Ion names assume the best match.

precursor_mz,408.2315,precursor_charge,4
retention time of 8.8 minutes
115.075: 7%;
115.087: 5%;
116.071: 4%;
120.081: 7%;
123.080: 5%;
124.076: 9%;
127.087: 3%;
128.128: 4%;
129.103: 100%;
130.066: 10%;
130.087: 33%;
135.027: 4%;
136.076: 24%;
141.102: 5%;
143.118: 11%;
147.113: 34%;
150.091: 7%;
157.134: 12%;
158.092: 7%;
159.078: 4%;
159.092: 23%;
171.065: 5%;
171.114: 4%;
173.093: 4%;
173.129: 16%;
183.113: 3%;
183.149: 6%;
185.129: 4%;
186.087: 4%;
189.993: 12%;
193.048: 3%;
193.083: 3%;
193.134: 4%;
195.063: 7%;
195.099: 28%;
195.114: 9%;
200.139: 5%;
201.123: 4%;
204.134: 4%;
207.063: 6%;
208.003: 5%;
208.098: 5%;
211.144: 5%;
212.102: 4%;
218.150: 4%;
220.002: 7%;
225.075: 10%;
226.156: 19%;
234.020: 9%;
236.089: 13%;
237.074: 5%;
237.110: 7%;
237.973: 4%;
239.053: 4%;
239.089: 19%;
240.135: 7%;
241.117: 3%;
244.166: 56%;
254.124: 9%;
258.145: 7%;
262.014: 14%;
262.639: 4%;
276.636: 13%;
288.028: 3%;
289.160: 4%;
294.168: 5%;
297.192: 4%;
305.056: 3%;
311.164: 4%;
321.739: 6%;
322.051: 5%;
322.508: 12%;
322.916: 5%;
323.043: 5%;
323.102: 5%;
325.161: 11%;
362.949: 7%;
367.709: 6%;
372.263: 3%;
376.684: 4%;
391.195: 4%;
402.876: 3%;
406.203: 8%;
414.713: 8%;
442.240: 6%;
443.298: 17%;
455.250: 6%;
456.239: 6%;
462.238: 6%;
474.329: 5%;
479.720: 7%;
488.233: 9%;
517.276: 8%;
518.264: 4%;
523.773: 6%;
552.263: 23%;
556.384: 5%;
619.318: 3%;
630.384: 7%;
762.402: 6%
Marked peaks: 147.113 -> y1 +K | 244.166 -> y2 +P | 372.263 -> y3 +K | 443.298 -> y4 +A | 556.384 -> y5 +L | 258.145 -> b2 +KE | 414.713 -> b7^2 | 488.233 -> b8^2 +M(+15.99) | 129.103 -> y1-18 | 130.087 -> y1-17 | 226.156 -> y2-18 | 240.135 -> b2-18 | 241.117 -> b2-17 | 406.203 -> b7-17^2 | 479.720 -> b8-17^2 | 297.192 -> internal AKP | 442.240 -> internal VERG
Proposed peptide: KEEVERGM(+15.99)VLAKPK (secure)
PTMs: oxidation on M8
Formula: C70H124N20O22S
Theoretical neutral mass: 1628.8920 Da
Mass error: +3.0 ppm
Backbone bonds with an ion: 8 of 13
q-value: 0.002
From protein: Elongation factor Tu (tufB, A0A0K2G9S8)
Observed mass: 1628.897 Da
Residues the ladder does not order: K1-E2, E3-G7

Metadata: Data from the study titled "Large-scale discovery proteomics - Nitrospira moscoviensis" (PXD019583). Material from Nitrospira moscoviensis was analysed. Sample conditions: strain: M-1; genome: NZ_CP011801.1; material: cells; medium: NOB mineral salts medium with nitrite; setting: membrane bioreactor, steady state; extract: membrane protein fraction (DDM solubilised). Digestion enzyme: trypsin. What were the spectra measured on? Q Exactive.